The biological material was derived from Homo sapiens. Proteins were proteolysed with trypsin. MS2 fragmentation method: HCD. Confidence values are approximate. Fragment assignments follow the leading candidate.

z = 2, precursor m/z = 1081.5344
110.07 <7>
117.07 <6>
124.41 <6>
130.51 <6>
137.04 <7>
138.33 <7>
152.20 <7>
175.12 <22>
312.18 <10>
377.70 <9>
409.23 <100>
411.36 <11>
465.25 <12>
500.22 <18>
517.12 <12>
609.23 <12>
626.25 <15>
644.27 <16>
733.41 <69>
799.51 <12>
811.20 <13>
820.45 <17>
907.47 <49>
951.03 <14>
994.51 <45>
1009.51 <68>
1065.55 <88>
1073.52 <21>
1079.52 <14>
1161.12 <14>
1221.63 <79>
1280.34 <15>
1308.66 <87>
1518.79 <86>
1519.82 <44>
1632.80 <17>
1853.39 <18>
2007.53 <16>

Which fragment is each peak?
175.12 -> y1 +R, 312.18 -> y2 +H, 409.23 -> y3 +P, 733.41 -> y6 +PNL, 820.45 -> y7 +S, 907.47 -> y8 +S, 994.51 -> y9 +S, 1065.55 -> y10 +A, 1221.63 -> y12 +GV, 1308.66 -> y13 +S, 1518.79 -> y15 +PL, 1009.51 -> y21++, 644.27 -> b8, 626.25 -> b8-H2O, 1079.52 -> b13-H2O, 110.07 -> imm H

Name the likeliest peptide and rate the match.
GSPSSGGNPLSGVASSSPNLPHR
Match confidence: 99%

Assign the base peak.
You are looking at y3 at m/z 409.23, which corresponds to the last 3 residues (PHR), charge 1+.

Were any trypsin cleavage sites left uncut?
Missed cleavages: none.

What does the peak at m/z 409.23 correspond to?
What appears at m/z 409.23 is y3, namely the last 3 residues (PHR), charge 1+.